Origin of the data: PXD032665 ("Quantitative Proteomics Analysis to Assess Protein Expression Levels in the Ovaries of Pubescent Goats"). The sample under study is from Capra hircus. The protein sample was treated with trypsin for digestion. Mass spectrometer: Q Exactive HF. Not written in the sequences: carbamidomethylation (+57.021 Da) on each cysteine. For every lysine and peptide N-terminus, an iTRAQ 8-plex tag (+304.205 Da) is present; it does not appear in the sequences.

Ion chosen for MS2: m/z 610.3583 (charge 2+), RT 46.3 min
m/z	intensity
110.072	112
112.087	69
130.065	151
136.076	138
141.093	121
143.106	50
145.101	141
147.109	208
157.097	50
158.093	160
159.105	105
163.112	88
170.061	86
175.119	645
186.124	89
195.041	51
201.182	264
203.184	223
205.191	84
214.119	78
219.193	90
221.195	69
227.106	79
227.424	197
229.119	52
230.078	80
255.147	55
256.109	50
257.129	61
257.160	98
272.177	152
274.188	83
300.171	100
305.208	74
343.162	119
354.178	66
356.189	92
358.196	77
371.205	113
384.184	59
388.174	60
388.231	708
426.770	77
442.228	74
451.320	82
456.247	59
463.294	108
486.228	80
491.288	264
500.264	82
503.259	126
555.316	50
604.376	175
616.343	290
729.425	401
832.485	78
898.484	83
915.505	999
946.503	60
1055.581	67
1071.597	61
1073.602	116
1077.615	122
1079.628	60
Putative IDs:
#1 WILDNVR [50%]
#2 WLLDNVR [50%]
Assignments, assuming the first:
110.072	112	unknown
112.087	69	R-NH3 immonium
130.065	151	unknown
136.076	138	unknown
141.093	121	unknown
143.106	50	unknown
145.101	141	unknown
147.109	208	unknown
157.097	50	unknown
158.093	160	y1-NH3
159.105	105	unknown
163.112	88	unknown
170.061	86	unknown
175.119	645	y1
186.124	89	unknown
195.041	51	unknown
201.182	264	unknown
203.184	223	unknown
205.191	84	unknown
214.119	78	unknown
219.193	90	unknown
221.195	69	unknown
227.106	79	unknown
227.424	197	unknown
229.119	52	unknown
230.078	80	unknown
255.147	55	unknown
256.109	50	unknown
257.129	61	unknown
257.160	98	y2-NH3
272.177	152	unknown
274.188	83	y2
300.171	100	unknown
305.208	74	unknown
343.162	119	int LDN
354.178	66	unknown
356.189	92	unknown
358.196	77	unknown
371.205	113	y3-NH3
384.184	59	unknown
388.174	60	unknown
388.231	708	y3
426.770	77	unknown
442.228	74	int LDNV
451.320	82	unknown
456.247	59	int ILDN
463.294	108	a1
486.228	80	y4-NH3
491.288	264	b1
500.264	82	unknown
503.259	126	y4
555.316	50	unknown
604.376	175	b2
616.343	290	y5
729.425	401	y6
832.485	78	b4
898.484	83	unknown
915.505	999	unknown
946.503	60	unknown
1055.581	67	unknown
1071.597	61	unknown
1073.602	116	unknown
1077.615	122	unknown
1079.628	60	unknown